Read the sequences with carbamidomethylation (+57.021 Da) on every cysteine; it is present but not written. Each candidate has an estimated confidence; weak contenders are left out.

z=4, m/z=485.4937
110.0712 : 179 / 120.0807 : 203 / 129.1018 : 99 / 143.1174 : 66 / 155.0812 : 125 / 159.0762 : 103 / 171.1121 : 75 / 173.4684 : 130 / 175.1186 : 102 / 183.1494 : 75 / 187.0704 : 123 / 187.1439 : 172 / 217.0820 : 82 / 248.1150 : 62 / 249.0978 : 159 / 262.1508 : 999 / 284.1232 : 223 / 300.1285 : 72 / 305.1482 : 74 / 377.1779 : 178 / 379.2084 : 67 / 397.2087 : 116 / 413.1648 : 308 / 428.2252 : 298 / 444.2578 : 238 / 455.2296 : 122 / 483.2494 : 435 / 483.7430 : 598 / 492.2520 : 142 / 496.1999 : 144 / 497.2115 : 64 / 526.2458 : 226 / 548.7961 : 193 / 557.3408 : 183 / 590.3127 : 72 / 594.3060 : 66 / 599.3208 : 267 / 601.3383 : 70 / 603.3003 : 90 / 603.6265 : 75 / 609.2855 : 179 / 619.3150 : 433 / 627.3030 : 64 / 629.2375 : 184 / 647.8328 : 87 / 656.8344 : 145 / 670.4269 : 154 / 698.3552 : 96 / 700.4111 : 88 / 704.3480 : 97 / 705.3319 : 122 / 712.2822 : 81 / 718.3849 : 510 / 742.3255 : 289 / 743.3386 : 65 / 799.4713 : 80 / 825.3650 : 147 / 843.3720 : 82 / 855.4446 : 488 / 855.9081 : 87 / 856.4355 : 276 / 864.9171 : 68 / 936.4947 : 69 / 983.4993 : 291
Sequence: IPGEETDTIQHVK[+114.0429]DSR, 0.98
PTMs: a diglycine remnant of ubiquitin on K13
Calculated mass: 1937.9443 Da
Precursor error: +0.7 ppm
Intensity explained: 70%
Bonds covered: 13 of 15
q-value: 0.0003
Order taken from the database: I1-P2, G3-E4
Matched peaks: Imm-H = 110.0712 | int PG = 155.0812 | int GE-CO = 159.0762 | y1+ = 175.1186 | a2+ = 183.1494 | int GE = 187.0704 | int TD = 217.0820 | y2+ = 262.1508 | int PGE = 284.1232 | y3+ = 377.1779 | int IQH = 379.2084 | b4+ = 397.2087 | int PGEE = 413.1648 | y6++ = 428.2252 | y7-H2O++ = 483.2494 | y7-NH3++ = 483.7430 | y7++ = 492.2520 | b5+ = 526.2458 | y8++ = 548.7961 | y9-H2O++ = 590.3127 | y9++ = 599.3208 | y4+ = 619.3150 | b6+ = 627.3030 | int PGEETD = 629.2375 | y10-H2O++ = 647.8328 | y10++ = 656.8344 | y11-H2O++ = 698.3552 | y5+ = 718.3849 | b7+ = 742.3255 | b8-H2O+ = 825.3650 | b8+ = 843.3720 | y6+ = 855.4446 | y14-H2O++ = 855.9081 | y14++ = 864.9171 | y7+ = 983.4993

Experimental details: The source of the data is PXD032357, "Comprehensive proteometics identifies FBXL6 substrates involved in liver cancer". Sample source (organism): Mus musculus. Conditions of this sample: material: liver tissue; health: hepatocellular carcinoma. The digestion used trypsin. Instrument: Orbitrap Fusion; fragmentation: HCD.